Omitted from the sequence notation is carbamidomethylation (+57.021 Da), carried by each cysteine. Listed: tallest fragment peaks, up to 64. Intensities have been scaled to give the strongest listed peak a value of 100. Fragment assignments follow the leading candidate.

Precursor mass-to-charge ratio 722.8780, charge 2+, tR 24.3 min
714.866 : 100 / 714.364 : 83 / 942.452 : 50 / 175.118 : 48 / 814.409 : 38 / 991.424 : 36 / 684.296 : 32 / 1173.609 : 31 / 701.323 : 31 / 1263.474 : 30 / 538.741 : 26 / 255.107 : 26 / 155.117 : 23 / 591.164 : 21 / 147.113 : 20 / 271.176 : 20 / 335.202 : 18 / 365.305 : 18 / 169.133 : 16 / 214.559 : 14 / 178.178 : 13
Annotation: 175.118: y1; 1173.609: y10; 701.323: b6; 814.409: b7; 942.452: b8; 271.176: y2-NH3; 255.107: b2-NH3; 684.296: b6-NH3; 714.364: parent-NH3(2+); 714.866: parent-NH3(2+) iso1
Interpretation: RDATQELQSQLR
Est. probability: 90%
PTMs: none; Theoretical neutral mass: 1443.7430 Da; Error: -1.1 ppm; Share of listed intensity explained: 66%; Backbone bonds with an ion: 5 of 11; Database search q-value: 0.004; Protein match: V-type proton ATPase catalytic subunit A (MMYC01_205756, A0A175W0H4); Protein's organism: Madurella mycetomatis; Order not fixed by the main ion series: R1-D2, A3-E6, S9-L11

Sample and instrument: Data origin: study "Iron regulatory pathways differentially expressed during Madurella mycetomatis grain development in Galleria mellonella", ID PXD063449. Material from Madurella mycetomatis was analysed. Recorded for this sample: strain: MM55; material: mycelia; treatment: iron limitation; time: 7 days; medium: iron-deplete yeast nitrogen base with glucose and glutamine, pH 6.5; extract: SDS lysate, FASP tryptic digest. The proteins were cleaved with trypsin. MS/MS on Q Exactive, fragmentation by HCD.